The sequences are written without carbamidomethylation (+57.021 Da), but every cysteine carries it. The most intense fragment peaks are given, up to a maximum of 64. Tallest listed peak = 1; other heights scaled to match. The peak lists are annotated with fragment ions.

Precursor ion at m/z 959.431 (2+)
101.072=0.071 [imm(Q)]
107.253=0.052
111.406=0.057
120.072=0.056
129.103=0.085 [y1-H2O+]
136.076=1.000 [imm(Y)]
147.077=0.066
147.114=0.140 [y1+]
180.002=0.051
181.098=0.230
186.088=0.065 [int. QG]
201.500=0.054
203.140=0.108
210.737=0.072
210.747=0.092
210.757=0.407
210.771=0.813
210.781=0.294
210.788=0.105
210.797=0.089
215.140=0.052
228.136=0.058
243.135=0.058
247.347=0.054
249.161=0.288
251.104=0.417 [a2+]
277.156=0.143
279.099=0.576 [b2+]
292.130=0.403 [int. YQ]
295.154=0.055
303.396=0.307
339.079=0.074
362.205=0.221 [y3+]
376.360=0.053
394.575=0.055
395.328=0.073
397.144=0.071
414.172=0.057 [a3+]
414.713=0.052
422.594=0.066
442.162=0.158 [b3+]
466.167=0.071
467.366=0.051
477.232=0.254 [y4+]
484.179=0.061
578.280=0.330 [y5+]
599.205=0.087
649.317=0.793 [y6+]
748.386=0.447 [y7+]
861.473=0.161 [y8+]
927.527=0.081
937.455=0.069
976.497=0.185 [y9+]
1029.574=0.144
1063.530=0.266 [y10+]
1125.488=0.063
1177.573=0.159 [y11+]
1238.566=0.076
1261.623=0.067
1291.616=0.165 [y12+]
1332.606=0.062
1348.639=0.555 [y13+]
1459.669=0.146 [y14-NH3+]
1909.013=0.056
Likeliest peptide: DYYQGNNSDIVATDSQK
Confidence: 99%
Molecular formula: C80H120N22O33
Monoisotopic mass: 1916.8388 Da
Intensity explained: 58%
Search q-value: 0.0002
Observed mass: 1916.847 Da

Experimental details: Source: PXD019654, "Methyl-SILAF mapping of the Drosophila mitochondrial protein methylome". Origin (species): Drosophila melanogaster. The digest was prepared with trypsin. Spectra were acquired by HCD fragmentation.